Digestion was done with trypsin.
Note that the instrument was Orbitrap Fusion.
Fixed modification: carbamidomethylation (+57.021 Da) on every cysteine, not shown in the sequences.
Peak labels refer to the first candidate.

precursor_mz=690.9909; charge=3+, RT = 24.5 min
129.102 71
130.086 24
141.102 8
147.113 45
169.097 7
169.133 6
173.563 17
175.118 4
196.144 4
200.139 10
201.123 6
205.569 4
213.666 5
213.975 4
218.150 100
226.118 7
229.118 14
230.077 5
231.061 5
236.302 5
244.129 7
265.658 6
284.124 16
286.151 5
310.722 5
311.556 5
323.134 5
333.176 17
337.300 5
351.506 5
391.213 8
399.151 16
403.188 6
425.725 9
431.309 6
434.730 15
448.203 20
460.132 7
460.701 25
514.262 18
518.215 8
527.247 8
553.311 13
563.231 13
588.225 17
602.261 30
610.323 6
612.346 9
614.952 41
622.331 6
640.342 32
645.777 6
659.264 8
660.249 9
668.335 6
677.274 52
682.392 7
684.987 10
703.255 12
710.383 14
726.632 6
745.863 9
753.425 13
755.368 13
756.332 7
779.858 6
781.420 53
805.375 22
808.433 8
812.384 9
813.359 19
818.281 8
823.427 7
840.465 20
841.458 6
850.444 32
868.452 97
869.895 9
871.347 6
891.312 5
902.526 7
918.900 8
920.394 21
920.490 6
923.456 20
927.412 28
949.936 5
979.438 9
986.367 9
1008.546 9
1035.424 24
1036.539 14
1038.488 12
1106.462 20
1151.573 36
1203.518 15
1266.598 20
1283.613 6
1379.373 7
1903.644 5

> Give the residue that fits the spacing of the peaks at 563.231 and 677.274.
Here the gap is 114.043, a match for asparagine (N) with its residue mass of 114.043.

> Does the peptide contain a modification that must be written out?
Nope.

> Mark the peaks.
129.10 [y1-H2O], 130.09 [y1-NH3], 141.10 [int. PA-CO], 147.11 [y1], 169.10 [int. PA], 200.14 [y2-H2O], 201.12 [a2], 218.15 [y2], 229.12 [b2], 230.08 [int. ND], 231.06 [int. DD], 244.13 [int. DK], 284.12 [int. PAD], 286.15 [int. ER], 333.18 [y3], 391.21 [b7++], 399.15 [int. PADD], 403.19 [y7++], 425.73 [b8-H2O++], 434.73 [b8++], 448.20 [y4], 460.13 [int. NDDD], 460.70 [y8++], 514.26 [b4], 518.22 [y9++], 527.25 [int. PADDK], 563.23 [y5], 602.26 [y11++], 614.95 [y17+++], 645.78 [y12++], 659.26 [y6-H2O], 660.25 [y6-NH3], 677.27 [y6], 682.39 [a6], 684.99 [precursor-H2O+++], 710.38 [b6], 745.86 [b14-H2O++], 753.43 [a7], 781.42 [b7], 805.38 [y7], 812.38 [b15++], 850.44 [b8-H2O], 868.45 [b8], 869.90 [b16++], 918.90 [b17-NH3++], 920.39 [y8], 927.41 [b17++], 979.44 [y18++], 1008.55 [a10], 1035.42 [y9], 1036.54 [b10], 1106.46 [y10], 1151.57 [b11], 1203.52 [y11], 1266.60 [b12]

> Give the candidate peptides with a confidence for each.
- LDERPVASPADDKNDDDAK	confident